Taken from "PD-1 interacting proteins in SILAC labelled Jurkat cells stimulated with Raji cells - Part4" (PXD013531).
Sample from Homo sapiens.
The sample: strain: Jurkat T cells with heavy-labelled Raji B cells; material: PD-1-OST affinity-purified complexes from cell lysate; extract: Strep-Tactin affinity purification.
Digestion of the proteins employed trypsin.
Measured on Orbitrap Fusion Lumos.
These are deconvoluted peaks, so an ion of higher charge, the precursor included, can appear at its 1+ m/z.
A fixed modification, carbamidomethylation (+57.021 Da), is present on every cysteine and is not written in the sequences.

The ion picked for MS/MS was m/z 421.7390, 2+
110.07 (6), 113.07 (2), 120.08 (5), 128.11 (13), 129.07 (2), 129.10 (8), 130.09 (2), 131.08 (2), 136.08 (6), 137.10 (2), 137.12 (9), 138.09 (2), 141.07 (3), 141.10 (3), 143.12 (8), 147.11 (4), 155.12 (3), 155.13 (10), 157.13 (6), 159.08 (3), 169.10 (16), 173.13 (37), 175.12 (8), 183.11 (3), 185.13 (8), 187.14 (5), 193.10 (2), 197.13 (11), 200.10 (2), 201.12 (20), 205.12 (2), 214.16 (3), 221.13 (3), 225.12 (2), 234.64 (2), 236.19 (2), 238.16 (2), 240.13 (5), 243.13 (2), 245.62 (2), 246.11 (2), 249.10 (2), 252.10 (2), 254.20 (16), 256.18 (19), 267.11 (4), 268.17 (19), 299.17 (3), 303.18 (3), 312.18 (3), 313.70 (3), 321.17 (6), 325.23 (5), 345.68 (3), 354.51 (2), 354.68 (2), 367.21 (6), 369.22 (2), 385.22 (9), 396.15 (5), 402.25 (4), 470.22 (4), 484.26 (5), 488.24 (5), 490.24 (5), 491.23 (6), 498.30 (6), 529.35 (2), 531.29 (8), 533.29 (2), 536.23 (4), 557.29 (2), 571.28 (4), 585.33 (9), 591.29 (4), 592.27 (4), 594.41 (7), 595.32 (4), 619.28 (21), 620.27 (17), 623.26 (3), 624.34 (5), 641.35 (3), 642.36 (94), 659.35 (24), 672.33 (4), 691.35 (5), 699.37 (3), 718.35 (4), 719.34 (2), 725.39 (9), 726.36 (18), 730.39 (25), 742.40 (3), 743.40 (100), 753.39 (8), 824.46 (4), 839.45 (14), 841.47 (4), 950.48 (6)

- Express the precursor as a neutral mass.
  Applying (m/z − 1.00728) × 2 yields 841.463 Da.

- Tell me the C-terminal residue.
  Lysine (K).

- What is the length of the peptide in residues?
  8 residues in total.

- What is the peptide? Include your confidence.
  #1 VTGSLETK[Label:13C(6)15N(2)] - near certain

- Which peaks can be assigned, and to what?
  155.13 [y1], 256.18 [y2], 385.22 [y3], 498.30 [y4], 585.33 [y5], 642.36 [y6], 743.40 [y7], 201.12 [b2], 137.12 [y1-18], 238.16 [y2-18], 367.21 [y3-18], 624.34 [y6-18], 725.39 [y7-18], 183.11 [b2-18], 240.13 [b3-18], 173.13 [a2], 131.08 [internal TG-28], 141.07 [internal TG-18], 159.08 [internal TG], 225.12 [internal LE-18], 243.13 [internal LE], 246.11 [internal TGS]

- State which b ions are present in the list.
  b2.